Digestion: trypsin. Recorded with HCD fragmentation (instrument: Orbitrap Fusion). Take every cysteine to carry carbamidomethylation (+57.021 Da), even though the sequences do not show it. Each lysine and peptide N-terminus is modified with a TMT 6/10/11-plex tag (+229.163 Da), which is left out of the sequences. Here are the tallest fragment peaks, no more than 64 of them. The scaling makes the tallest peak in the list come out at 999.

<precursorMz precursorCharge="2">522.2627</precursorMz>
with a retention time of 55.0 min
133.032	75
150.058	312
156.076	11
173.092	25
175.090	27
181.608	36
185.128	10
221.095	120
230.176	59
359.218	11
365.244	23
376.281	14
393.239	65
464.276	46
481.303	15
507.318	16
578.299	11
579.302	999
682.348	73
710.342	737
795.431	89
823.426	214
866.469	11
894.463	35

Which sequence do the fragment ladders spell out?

The precursor sits at m/z 522.2627 with charge 2+, so the neutral mass is 1042.511 Da.

Reading the b ions from the N-terminus, with a proton (1.007) as the start:
b1 393.239: +392.232 = Y with the terminal +229.16
b2 464.276: +71.037 = A
b3 579.302: +115.026 = D
b4 710.342: +131.040 = M
b5 823.426: +113.084 = L/I
b6 894.463: +71.037 = A
Spacing between the final b ion and MH+ minus water: 131.04 = M

Assigned peptide YADMLAM, theoretical mass 1042.503 Da. Caveat: nothing in these steps tells L from I.

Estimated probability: 99%
Peak annotations: 579.302 -> b(3), 710.342 -> b(4), 150.058 -> y(1), 823.426 -> b(5), 221.095 -> y(2), 795.431 -> a(5), 682.348 -> a(4), 393.239 -> b(1), 464.276 -> b(2), 894.463 -> b(6), 365.244 -> a(1), 866.469 -> a(6), 185.128 -> LA internal